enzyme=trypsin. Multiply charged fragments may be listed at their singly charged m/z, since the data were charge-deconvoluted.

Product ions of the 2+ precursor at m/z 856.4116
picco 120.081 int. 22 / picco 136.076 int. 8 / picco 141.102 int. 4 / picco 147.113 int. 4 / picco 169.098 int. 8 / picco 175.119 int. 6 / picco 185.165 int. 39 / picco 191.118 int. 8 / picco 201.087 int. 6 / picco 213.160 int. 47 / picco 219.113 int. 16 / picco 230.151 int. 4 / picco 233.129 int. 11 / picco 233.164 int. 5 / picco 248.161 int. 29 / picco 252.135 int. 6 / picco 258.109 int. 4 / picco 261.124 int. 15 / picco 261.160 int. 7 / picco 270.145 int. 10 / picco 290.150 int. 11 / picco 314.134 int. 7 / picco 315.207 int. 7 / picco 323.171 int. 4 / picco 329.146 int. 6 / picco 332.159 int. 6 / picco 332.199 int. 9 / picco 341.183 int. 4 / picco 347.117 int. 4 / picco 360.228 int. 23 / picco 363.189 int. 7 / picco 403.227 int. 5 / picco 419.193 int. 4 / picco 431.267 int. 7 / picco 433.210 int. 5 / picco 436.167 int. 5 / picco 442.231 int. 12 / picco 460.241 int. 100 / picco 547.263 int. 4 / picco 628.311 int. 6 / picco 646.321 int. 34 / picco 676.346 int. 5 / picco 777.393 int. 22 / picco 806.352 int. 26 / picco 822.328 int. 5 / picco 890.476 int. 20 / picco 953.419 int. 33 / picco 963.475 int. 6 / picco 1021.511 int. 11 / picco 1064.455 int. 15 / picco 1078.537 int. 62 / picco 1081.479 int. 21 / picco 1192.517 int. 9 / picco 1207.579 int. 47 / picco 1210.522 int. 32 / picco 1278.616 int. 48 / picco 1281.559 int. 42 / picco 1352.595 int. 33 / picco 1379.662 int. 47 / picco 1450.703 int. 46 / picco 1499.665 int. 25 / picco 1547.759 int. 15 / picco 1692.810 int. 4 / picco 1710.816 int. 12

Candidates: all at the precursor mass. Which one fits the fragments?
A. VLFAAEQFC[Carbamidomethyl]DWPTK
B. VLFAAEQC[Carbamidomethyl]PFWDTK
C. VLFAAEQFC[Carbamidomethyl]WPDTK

VLFAAEQFC[Carbamidomethyl]WPDTK, choice C. Looking at matched b and y ions, we get 13 for A, 12 for B and 15 for C.

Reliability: 0.99
Fragment matches: 120.081: immonium F; 147.113: y1; 185.165: a2; 191.118: FA-CO internal; 201.087: AE internal; 213.160: b2; 219.113: FA internal; 230.151: y2-H2O; 233.164: LF-CO internal; 248.161: y2; 258.109: EQ internal; 261.160: LF internal; 290.150: FAA internal; 314.134: PDT internal; 329.146: AEQ internal; 332.199: LFA internal; 347.117: C[Carbamidomethyl]W internal; 360.228: b3; 363.189: y3; 419.193: FAAE internal; 431.267: b4; 436.167: QFC[Carbamidomethyl] internal; 442.231: y4-H2O; 460.241: y4; 628.311: y5-H2O; 646.321: y5; 806.352: y6; 953.419: y7; 1064.455: y8-NH3; 1081.479: y8; 1192.517: y9-H2O; 1210.522: y9; 1281.559: y10; 1352.595: y11; 1499.665: y12